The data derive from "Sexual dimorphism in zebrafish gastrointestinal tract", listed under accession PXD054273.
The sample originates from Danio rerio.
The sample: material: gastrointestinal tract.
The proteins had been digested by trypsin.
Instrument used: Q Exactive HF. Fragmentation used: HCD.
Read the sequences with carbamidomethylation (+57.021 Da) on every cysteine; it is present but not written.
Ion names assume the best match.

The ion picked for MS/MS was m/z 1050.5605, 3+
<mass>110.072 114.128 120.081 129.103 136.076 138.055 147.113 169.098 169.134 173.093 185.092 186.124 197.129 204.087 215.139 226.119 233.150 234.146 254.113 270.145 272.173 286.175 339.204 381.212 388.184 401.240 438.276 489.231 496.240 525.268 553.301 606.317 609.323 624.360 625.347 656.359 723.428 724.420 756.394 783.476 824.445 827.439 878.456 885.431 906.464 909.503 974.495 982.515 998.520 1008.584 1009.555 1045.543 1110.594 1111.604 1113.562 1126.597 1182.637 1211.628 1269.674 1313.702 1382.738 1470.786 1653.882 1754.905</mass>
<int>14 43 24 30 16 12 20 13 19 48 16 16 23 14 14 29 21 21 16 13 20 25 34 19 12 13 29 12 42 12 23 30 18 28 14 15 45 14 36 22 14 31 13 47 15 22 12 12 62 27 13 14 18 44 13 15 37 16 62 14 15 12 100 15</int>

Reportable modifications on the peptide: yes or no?
No, none.

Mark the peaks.
147.11 → y1
234.15 → y2
381.21 → y3
496.24 → y4
609.32 → y5
756.39 → y6
885.43 → y7
998.52 → y8
1111.60 → y9
1182.64 → y10
1269.67 → y11
1382.74 → y12
1653.88 → y15
827.44 → y15^2+
1754.91 → y16
173.09 → b2
286.18 → b3
624.36 → b6
723.43 → b7
909.50 → b9
1008.58 → b10
129.10 → y1-H2O
185.09 → internal-PS
226.12 → internal-PQ
339.20 → internal-LPQ
388.18 → internal-TSAQ
553.30 → internal-PQLVD
120.08 → immonium F

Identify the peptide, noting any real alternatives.
TALPQLVDAVTSAQTPSSLSAILEFLDFSK (near certain)